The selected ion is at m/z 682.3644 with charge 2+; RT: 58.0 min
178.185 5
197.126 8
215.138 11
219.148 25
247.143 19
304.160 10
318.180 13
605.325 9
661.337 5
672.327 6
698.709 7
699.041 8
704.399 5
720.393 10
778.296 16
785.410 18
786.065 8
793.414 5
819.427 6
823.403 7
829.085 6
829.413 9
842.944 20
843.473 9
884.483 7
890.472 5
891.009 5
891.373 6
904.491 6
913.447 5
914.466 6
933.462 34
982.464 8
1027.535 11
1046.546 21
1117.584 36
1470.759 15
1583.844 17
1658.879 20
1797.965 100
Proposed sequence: VFALNDVTSELR
Certainty: 99%
Next best: none
Chemical formula: C60H98N16O20
Calculated monoisotopic mass: 1362.7143 Da
Precursor mass error: -0.1 ppm
Share of listed intensity explained: 31%
Backbone bonds with an ion: 6 of 11
Source protein: Combover, isoform A (cmb, Q9VU76)
Protein positions: 591-602
Order not fixed by the main ion series: V1-F2, T8-R12
Peak identities:
- 219.148: a2
- 247.143: b2
- 318.180: b3
- 605.325: y5
- 704.399: y6
- 819.427: y7
- 933.462: y8
- 1046.546: y9
- 1117.584: y10

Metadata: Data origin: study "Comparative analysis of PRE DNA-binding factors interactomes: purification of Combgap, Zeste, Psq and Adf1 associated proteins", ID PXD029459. Source species: Drosophila melanogaster. Recorded for this sample: strain: S2 cells; material: nuclear extract; extract: immunoprecipitation eluate. Digestion enzyme: trypsin. Data were collected on Orbitrap Fusion Lumos.